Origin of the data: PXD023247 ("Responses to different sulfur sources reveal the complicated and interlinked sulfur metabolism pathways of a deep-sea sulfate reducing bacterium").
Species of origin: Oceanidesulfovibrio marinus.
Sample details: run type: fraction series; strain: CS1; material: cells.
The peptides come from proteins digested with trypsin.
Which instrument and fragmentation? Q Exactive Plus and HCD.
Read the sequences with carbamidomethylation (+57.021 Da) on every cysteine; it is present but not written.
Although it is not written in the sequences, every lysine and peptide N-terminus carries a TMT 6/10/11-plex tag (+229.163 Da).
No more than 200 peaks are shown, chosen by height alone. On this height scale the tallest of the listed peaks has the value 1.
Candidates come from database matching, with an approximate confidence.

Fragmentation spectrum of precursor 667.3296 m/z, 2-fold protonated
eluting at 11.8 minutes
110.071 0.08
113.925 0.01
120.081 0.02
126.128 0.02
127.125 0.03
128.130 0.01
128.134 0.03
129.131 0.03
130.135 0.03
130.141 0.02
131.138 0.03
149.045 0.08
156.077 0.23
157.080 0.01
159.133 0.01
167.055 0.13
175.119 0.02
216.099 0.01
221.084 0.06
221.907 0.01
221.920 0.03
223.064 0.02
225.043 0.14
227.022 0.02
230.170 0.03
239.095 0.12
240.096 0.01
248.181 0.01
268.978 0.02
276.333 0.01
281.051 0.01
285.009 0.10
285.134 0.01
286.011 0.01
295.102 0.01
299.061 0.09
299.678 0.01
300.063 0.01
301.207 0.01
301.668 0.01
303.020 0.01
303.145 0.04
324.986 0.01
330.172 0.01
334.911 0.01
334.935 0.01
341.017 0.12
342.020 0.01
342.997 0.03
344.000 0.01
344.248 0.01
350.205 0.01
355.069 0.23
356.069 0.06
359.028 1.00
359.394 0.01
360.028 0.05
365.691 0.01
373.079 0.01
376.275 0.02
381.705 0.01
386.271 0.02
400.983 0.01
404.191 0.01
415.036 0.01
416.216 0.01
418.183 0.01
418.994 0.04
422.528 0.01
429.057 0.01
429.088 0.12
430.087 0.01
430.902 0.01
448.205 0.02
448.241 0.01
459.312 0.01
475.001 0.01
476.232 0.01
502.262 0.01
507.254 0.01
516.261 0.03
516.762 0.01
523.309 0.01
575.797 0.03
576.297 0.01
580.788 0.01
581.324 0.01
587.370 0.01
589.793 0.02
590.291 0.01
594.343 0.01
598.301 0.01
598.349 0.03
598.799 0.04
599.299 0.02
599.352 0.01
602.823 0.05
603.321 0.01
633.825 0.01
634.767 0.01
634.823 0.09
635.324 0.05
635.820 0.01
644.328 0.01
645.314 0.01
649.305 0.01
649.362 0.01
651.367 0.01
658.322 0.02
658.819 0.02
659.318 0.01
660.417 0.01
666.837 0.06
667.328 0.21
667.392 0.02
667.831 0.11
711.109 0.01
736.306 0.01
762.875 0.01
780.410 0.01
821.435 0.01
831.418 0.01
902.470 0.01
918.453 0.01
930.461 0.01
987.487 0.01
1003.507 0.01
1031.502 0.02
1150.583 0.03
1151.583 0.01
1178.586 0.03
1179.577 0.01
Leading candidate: RPDTCATFH [very likely]
Calculated monoisotopic mass: 1332.6448 Da
Precursor error: -0.1 ppm
Intensity explained: 27%
Bonds covered: 6 of 8
Measured neutral mass: 1332.645 Da
Cleavage: one end was not made by the enzyme
Peak assignments: 110.071 Imm-H, 120.081 Imm-F, 126.128 reporter ion, 127.125 reporter ion, 128.130 reporter ion, 128.134 reporter ion, 129.131 reporter ion, 130.135 reporter ion, 130.141 reporter ion, 131.138 reporter ion, 156.077 y1, 157.080 y1 iso1, 230.170 whole tag, 285.134 y2-H2O, 303.145 y2, 350.205 b4^2+, 386.271 b1, 404.191 y3, 507.254 b7-H2O^2+, 516.261 b7^2+, 516.762 b7^2+ iso1, 580.788 b8-H2O^2+, 581.324 b3-NH3, 589.793 b8^2+, 590.291 b8^2+ iso1, 598.349 b3, 599.352 b3 iso1, 658.322 prec-H2O^2+, 658.819 prec-H2O^2+ iso1, 659.318 prec-H2O^2+ iso2, 667.328 prec^2+, 667.831 prec^2+ iso1, 736.306 y6, 902.470 a6, 930.461 b6, 1150.583 a8, 1151.583 a8 iso1, 1178.586 b8